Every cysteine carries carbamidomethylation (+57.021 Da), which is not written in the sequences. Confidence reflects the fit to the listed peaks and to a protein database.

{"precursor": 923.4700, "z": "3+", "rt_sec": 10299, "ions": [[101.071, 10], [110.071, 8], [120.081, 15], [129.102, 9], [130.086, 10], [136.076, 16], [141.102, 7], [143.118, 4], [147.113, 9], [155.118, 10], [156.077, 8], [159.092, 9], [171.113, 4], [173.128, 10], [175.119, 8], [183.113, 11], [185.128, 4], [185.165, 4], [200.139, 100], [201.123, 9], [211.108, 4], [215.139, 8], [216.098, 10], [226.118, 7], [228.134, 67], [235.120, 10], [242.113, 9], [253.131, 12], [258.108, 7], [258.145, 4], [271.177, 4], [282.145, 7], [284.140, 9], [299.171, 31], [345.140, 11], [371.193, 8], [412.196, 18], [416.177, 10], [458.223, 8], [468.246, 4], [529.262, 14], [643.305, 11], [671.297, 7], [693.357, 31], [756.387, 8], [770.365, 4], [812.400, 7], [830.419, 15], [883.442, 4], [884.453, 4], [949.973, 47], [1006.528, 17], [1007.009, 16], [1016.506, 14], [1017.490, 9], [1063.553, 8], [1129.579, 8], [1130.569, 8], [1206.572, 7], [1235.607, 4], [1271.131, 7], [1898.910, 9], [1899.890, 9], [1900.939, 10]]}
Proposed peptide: NIASQEIIPWQMQVLWHPQYGTK selected as M+1 - 70%; NIASQEIIPWQ[+0.9840]MQVLWHPQYGTK - 10%; NIASQEIIPWQMQ[+0.9840]VLWHPQYGTK - 10%
Protein match: Latexin (LXN, Q9BS40) | Location: 186-208 | Organism: Homo sapiens | Observed mass: 2767.388 Da (M+1 peak)
Fragment annotation (first sequence):
  147.113 y1+
  468.246 y4+
  693.357 y6+
  830.419 y7+
  1016.506 y8+
  1129.579 y9+
  949.973 y15++
  228.134 b2+
  299.171 b3+
  643.305 b6+
  756.387 b7+
  129.102 y1-H2O+
  130.086 y1-NH3+
  812.400 y7-H2O+
  211.108 b2-NH3+
  282.145 b3-NH3+
  200.139 a2+
  271.177 a3+
  185.128 int(IA)
  216.098 int(SQ)
  226.118 int(PQ)
  235.120 int(HP)
  258.108 int(QE)
  284.140 int(PW)
  345.140 int(SQE)
  371.193 int(QEI)
  412.196 int(PWQ)
  416.177 int(ASQE)
  458.223 int(SQEI)
  671.297 int(PWQMQ)
  770.365 int(PWQMQV)
  101.071 Imm-Q
  110.071 Imm-H
  136.076 Imm-Y
  159.092 Imm-W

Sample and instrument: The sample was taken from Homo sapiens. Sample details: material: prostate tissue, FFPE radical prostatectomy; method: Super-SILAC spike-in standard, Q Exactive; extract: whole cell protein extract, FASP digest, SAX fractionation. Frag. method: HCD.